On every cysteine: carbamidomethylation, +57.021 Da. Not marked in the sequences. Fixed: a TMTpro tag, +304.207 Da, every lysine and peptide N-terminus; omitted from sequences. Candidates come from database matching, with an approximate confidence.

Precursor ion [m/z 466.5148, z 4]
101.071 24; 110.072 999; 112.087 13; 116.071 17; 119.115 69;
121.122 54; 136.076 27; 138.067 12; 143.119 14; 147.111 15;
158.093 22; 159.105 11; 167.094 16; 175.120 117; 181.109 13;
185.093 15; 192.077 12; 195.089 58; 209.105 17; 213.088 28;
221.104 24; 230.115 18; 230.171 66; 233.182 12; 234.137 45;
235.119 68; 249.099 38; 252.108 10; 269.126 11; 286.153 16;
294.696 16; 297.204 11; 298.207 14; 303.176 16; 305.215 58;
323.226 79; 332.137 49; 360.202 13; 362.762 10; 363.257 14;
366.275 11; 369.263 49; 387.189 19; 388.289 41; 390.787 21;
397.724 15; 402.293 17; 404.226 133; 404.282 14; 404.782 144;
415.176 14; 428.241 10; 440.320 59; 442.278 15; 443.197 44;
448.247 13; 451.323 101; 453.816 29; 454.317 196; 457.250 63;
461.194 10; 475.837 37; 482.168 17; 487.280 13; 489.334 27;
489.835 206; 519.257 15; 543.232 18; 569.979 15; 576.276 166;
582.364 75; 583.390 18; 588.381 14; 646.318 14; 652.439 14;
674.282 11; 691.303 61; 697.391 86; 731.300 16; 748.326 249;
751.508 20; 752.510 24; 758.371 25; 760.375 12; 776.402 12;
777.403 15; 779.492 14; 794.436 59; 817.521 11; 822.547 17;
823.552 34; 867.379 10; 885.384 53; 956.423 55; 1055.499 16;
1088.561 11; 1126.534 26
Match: KAVAHGDGDTQR - 99%
Theoretical neutral mass: 1862.0256 Da
Precursor error: +2.4 ppm
Matched intensity: 61%
Backbone bonds with an ion: 11 of 11
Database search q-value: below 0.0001
Source protein: Fatty acid synthase (Fasn, P19096)
Order not shown by the fragments: none
What each peak is: imm Q at 101.071, imm H at 110.072, imm R-NH3 at 112.087, y1-NH3 at 158.093, int HG-CO at 167.094, y1 at 175.120, int AH-CO at 181.109, int HG at 195.089, int AH at 209.105, int TQ at 230.115, y2-NH3 at 286.153, y2 at 303.176, intact tag at 305.215, b1(2+) at 369.263, y3 at 404.226, b2(2+) at 404.782, y8(2+) at 443.197, b3(2+) at 454.317, b9(3+) at 487.280, b4(2+) at 489.835, y4 at 519.257, y5 at 576.276, y6-NH3 at 674.282, y6 at 691.303, y7-NH3 at 731.300, y7 at 748.326, y8-H2O at 867.379, y8 at 885.384, y9 at 956.423, y10 at 1055.499, y11 at 1126.534

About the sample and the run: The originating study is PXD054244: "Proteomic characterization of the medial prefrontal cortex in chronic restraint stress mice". The sample was prepared from Mus musculus. Sample conditions: material: medial prefrontal cortex. Cleavage enzyme: trypsin. What were the spectra measured on? Orbitrap Fusion Lumos.